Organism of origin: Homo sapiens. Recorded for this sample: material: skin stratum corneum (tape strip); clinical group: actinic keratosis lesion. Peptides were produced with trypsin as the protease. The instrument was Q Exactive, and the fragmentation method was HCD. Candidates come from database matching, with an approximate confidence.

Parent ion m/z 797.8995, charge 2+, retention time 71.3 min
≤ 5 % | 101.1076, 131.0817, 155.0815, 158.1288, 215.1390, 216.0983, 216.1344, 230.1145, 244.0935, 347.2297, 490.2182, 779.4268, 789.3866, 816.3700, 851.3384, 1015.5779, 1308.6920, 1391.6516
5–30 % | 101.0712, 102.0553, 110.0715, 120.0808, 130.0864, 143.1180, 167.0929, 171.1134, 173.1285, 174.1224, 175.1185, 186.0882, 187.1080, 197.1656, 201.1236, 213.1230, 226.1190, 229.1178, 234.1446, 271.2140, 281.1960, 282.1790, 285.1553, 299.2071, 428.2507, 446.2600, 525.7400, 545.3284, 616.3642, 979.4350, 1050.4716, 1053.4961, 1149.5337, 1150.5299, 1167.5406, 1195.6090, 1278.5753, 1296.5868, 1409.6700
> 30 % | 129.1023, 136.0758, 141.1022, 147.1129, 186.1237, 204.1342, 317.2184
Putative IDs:
- [+57.0215]-KLENC[+57.0215]NYAVELGK | 0.75
- [+57.0215]-KIENC[+57.0215]NYAVELGK | 0.10
Leucine and isoleucine cannot be told apart here.
Precursor neutral mass: 1593.784 Da
Assignments (top candidate): {"immonium K": 101.1076, "immonium E": 102.0553, "y1-H2O": 129.1023, "y1-NH3": 130.0864, "immonium Y": 136.0758, "internal-AV-CO": 143.1180, "y1": 147.1129, "a1": 158.1288, "internal-AV": 171.1134, "b1": 186.1237, "y2-NH3": 187.1080, "internal-VE-CO": 201.1236, "y2": 204.1342, "internal-EN-CO": 216.0983, "internal-VE": 229.1178, "internal-EN": 244.0935, "a2": 271.2140, "b2-H2O": 281.1960, "b2-NH3": 282.1790, "b2": 299.2071, "y3": 317.2184, "b3": 428.2507, "y4": 446.2600, "b7++": 490.2182, "b8++": 525.7400, "y5": 545.3284, "y6": 616.3642, "y7": 779.4268, "prec-NH3++": 789.3866, "b6": 816.3700, "b7": 979.4350, "b8": 1050.4716, "y9": 1053.4961, "b9": 1149.5337, "y10-NH3": 1150.5299, "y10": 1167.5406, "b10": 1278.5753, "y11": 1296.5868, "b11": 1391.6516, "y12": 1409.6700}